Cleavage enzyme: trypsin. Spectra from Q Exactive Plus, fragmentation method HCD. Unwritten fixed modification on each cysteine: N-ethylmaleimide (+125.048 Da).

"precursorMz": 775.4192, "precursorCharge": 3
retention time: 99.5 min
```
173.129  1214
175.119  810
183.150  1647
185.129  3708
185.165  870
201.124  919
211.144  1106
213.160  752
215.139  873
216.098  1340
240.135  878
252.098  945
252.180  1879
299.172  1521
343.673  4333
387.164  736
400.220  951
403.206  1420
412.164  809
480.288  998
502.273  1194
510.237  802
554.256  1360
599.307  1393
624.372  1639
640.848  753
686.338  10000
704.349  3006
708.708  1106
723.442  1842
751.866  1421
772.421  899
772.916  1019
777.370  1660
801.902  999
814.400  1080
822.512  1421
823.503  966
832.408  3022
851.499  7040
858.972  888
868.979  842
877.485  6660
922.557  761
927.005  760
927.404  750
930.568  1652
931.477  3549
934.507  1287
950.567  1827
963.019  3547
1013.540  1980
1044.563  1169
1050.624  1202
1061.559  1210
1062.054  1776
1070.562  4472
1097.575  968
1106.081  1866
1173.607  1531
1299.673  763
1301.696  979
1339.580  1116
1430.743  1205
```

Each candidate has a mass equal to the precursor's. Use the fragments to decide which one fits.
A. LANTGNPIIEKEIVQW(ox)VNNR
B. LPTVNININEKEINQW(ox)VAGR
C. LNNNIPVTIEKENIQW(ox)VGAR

Selected: A, LANTGNPIIEKEIVQW(ox)VNNR. Count the b and y ions that match: 21 for A, 3 for B and 2 for C.

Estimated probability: 90%
Assignments: 175.119 = y1+, 183.150 = PI-CO internal, 185.129 = b2+, 185.165 = IV-CO internal, 211.144 = PI internal, 213.160 = IV internal, 216.098 = NT internal, 299.172 = b3+, 387.164 = NTGN internal, 400.220 = b4+, 403.206 = y3+, 502.273 = y4+, 554.256 = b6-NH3+, 640.848 = b12++, 704.349 = y5+, 772.421 = y12++, 772.916 = y12++ M+1, 832.408 = y6+, 868.979 = y14-NH3++, 877.485 = y14++, 931.477 = y7+, 934.507 = y15++, 963.019 = y16++, 1013.540 = y17++, 1044.563 = y8+, 1061.559 = y18-H2O++, 1062.054 = y18-NH3++, 1070.562 = y18++, 1097.575 = y19-NH3++, 1106.081 = y19++, 1173.607 = y9+, 1301.696 = y10+, 1430.743 = y11+